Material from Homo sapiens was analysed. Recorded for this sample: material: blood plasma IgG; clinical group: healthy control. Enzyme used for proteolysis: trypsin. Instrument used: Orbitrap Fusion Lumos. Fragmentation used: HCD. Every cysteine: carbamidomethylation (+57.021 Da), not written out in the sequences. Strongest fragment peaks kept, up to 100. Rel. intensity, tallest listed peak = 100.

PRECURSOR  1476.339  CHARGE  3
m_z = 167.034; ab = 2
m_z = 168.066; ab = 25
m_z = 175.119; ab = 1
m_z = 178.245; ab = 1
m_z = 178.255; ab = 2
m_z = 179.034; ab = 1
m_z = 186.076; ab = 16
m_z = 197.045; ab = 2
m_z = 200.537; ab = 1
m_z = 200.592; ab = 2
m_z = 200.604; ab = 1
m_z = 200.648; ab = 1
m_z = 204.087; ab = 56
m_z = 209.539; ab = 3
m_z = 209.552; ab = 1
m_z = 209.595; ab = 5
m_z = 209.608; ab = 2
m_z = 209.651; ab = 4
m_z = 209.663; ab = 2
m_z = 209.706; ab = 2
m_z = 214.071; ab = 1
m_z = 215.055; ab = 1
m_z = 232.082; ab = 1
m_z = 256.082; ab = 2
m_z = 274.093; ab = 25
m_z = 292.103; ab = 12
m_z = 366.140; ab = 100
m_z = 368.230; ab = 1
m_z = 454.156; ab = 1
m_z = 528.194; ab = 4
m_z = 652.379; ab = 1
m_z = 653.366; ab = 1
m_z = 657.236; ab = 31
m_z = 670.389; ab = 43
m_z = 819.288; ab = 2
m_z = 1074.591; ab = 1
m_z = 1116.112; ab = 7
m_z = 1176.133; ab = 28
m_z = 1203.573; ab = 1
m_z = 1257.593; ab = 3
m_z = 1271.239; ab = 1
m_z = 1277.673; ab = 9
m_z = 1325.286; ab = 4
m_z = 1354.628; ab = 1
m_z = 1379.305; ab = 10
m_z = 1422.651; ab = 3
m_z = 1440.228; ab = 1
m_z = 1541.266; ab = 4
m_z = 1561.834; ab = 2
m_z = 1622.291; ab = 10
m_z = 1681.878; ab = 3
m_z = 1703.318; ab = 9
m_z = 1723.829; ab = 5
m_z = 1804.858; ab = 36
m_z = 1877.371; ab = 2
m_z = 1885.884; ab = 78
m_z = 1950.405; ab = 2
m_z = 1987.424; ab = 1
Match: not identified